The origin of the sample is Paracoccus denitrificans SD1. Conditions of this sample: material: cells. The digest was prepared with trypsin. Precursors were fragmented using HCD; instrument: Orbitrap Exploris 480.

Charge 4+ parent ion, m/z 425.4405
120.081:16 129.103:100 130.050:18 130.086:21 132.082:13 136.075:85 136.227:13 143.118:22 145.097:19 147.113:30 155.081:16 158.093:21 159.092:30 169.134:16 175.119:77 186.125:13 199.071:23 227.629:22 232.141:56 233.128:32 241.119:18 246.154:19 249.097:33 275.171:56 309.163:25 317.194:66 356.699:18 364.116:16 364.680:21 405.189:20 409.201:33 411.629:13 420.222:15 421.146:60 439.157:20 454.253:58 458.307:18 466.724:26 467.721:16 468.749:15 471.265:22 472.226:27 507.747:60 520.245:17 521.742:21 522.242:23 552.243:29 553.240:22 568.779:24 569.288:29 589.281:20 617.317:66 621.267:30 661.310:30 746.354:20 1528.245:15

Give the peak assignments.
* 175.12 = y1 +R
* 246.15 = y2 +A
* 317.19 = y3 +A
* 454.25 = y4 +H
* 227.63 = y4++
* 617.32 = y5 +Y
* 309.16 = y5++
* 746.35 = y6 +E
* 409.20 = y7++ +A
* 439.16 = b4
* 552.24 = b5 +L
* 158.09 = y1-NH3
* 364.68 = y6-H2O++
* 521.74 = y9-H2O++
* 249.10 = b2-H2O
* 421.15 = b4-H2O
* 621.27 = b6-H2O
* 136.08 = Y immonium
* 522.24 = y9-H2O++ 13C

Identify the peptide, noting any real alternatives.
EHGDLSENAEYHAAR (confidence 0.99)

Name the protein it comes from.
Transcription elongation factor GreA (greA, A1AZ46), residues 38 to 52.

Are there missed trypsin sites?
Missed sites: 0.

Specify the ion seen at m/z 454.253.
m/z: 454.253 | Ion: y4 | Description: the last 4 residues (HAAR), charge 1+